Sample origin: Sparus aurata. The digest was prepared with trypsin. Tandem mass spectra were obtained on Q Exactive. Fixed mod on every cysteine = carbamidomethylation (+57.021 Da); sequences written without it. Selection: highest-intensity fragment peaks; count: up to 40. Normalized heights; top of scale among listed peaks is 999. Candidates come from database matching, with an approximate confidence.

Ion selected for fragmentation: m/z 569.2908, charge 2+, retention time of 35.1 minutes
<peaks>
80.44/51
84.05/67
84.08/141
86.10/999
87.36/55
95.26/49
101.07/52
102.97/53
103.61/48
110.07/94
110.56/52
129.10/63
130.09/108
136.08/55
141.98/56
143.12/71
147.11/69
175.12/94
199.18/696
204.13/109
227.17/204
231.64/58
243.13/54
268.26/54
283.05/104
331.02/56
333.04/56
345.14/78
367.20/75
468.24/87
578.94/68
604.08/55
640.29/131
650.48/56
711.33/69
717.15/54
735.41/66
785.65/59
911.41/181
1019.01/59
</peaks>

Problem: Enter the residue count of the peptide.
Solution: 11 residues in total.

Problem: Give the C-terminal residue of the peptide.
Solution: K = lysine.

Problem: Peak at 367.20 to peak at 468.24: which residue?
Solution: Measured gap 101.04 versus residue mass 101.05: a match to threonine (T).

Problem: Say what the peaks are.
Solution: 147.11 = y1, 204.13 = y2, 367.20 = y3, 468.24 = y4, 640.29 = y6, 711.33 = y7, 911.41 = y9, 227.17 = b2, 129.10 = y1-H2O, 130.09 = y1-NH3, 199.18 = a2, 243.13 = int. IE, 345.14 = int. AGDT, 84.05 = imm. E-H2O, 84.08 = imm. K-NH3, 86.10 = imm. L/I, 136.08 = imm. Y

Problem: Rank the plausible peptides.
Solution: LIEAAGDTYGK 0.99

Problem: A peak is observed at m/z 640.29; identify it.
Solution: You are looking at y6 at m/z 640.29, which corresponds to the last 6 residues (GDTYGK), charge 1+.